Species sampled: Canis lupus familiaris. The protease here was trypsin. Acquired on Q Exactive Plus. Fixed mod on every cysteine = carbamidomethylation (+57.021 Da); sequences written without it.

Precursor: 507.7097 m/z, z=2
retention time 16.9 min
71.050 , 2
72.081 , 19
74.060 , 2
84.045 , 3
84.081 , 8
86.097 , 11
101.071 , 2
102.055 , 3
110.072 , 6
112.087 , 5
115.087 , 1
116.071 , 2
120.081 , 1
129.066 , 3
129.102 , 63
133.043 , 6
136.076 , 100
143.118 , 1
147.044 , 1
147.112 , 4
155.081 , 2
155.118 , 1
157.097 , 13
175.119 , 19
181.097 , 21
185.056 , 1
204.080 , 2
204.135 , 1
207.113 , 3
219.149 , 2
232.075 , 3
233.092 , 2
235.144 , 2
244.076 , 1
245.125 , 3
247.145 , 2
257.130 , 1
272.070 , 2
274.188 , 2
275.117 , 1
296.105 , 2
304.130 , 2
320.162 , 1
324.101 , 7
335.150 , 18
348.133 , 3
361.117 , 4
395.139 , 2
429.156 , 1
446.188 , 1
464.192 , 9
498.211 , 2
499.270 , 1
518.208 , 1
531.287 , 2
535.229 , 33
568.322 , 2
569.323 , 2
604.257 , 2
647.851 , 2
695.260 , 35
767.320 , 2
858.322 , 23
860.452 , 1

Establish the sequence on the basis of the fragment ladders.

Neutral precursor mass: 1013.405 Da, from m/z 507.7097 at charge 2+.

The y-ion series, read from the C-terminus, with a start of 19.018 (water plus a proton):
y1 175.119: +156.101 = R
y2 335.150: +160.031 = C(+57.02)
y3 464.192: +129.042 = E
y4 535.229: +71.037 = A
y5 695.260: +160.031 = C(+57.02)
y6 858.322: +163.062 = Y
Whole peptide (MH+) minus the last y ion: 156.09 = a mass that would fit R, or G + V

b ions read from the N-terminal end; the starting point is a proton (1.007):
b? 157.097: +156.090 = a mass that would fit R, or G + V
b? 320.162: +163.065 = Y

Together the steps give [gap 156.090]YCAECR, with each open stretch written as its mass.

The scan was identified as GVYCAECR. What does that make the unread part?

156.090 = GV (calculated 156.090)
Peptide mass: 1013.406 Da (calculated).

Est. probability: 0.99
Marked peaks:
175.12  y1
335.15  y2
464.19  y3
535.23  y4
695.26  y5
348.13  y5^2+
858.32  y6
157.10  b2
320.16  b3
129.10  a2
204.08  internal CA-CO
232.08  internal CA
296.11  internal YC-CO
324.10  internal YC
361.12  internal CAE
395.14  internal YCA
72.08  V immonium
84.05  E-H2O immonium
102.06  E immonium
112.09  R-NH3 immonium
133.04  C(cam) immonium
136.08  Y immonium